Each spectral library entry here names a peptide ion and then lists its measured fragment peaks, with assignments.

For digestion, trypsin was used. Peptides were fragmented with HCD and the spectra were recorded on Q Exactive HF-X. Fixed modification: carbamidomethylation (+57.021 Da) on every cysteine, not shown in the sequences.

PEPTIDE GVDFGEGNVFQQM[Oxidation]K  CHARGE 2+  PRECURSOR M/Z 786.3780
[1257.59, 117]
[1216.67, 58]
[1153.54, 238] <y10>
[1141.52, 72]
[1102.53, 48]
[1094.53, 134]
[1089.54, 105] <y10-CH4SO>
[1032.53, 45] <y9-CH4SO>
[989.44, 43]
[981.44, 206]
[967.48, 244] <y8>
[955.43, 81]
[932.53, 94]
[910.46, 66] <y7>
[903.49, 92]
[852.39, 110]
[840.39, 48]
[819.46, 84]
[796.42, 79] <y6>
[748.40, 71]
[697.34, 278] <y5>
[652.32, 47]
[650.81, 52] <y11^2+>
[633.35, 95] <y5-CH4SO>
[623.80, 69]
[614.31, 43]
[587.26, 47] <b6-H2O>
[577.28, 49] <y10^2+>
[570.25, 42]
[550.27, 122] <y4>
[533.25, 53]
[477.24, 106]
[476.22, 44] <b5>
[444.29, 310]
[439.11, 168]
[422.22, 79] <y3>
[405.19, 61]
[404.20, 58] <y3-H2O>
[391.20, 81]
[348.07, 292]
[320.13, 62] <int(DFG)>
[314.17, 247]
[309.19, 999]
[300.93, 132]
[294.15, 120] <y2>
[285.16, 124]
[280.17, 50]
[272.13, 396] <b3>
[263.11, 58]
[235.11, 153]
[229.12, 46]
[216.74, 65]
[215.11, 246]
[187.11, 99]
[175.12, 84]
[172.07, 46]
[159.09, 50]
[157.10, 143] <b2>
[147.11, 99] <y1>
[136.08, 132]
[136.06, 202]
[130.09, 48] <y1-NH3>
[129.10, 313] <a2>
[120.08, 348] <imm(F)>
Assignment confidence: fairly confident

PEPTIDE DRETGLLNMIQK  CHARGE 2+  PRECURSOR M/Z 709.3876
[1271.66, 106] <b11>
[1196.55, 43]
[1143.60, 249] <b10>
[1115.60, 122] <a10>
[1063.57, 68]
[1049.48, 88]
[1030.51, 226] <b9>
[1002.51, 53]
[951.47, 125]
[916.50, 98]
[899.47, 221] <b8>
[788.44, 131]
[785.43, 83] <b7>
[773.39, 47]
[771.40, 43]
[722.37, 51]
[700.87, 177] <prec-NH3^2+>
[700.38, 50] <prec-H2O^2+>
[672.34, 85] <b6>
[662.32, 46]
[660.38, 205]
[651.87, 129] <y11^2+>
[573.34, 69]
[543.33, 131]
[524.75, 107]
[515.76, 90] <b9^2+>
[496.28, 73]
[478.27, 102]
[474.27, 94]
[460.23, 45]
[455.24, 46]
[450.24, 98] <b8^2+>
[439.26, 53]
[421.25, 48]
[393.26, 45]
[388.26, 65] <y3>
[385.25, 58] <int(TGLL)>
[342.15, 67]
[309.18, 999]
[288.21, 535]
[280.17, 48]
[275.17, 203] <y2>
[272.16, 99] <int(TGL)>
[258.15, 216] <y2-NH3>
[257.16, 129] <y2-H2O>
[242.15, 50]
[240.14, 64]
[228.14, 101]
[215.14, 169]
[210.13, 70]
[201.13, 57]
[200.14, 189]
[183.12, 127]
[182.13, 83]
[175.12, 86]
[173.13, 61]
[147.11, 183] <y1>
[136.08, 108]
[130.09, 81] <y1-NH3>
[129.10, 184] <y1-H2O>
[120.08, 395]
[110.07, 60]
[104.05, 163] <imm(M)>
[101.07, 153] <imm(Q)>
Assignment confidence: confident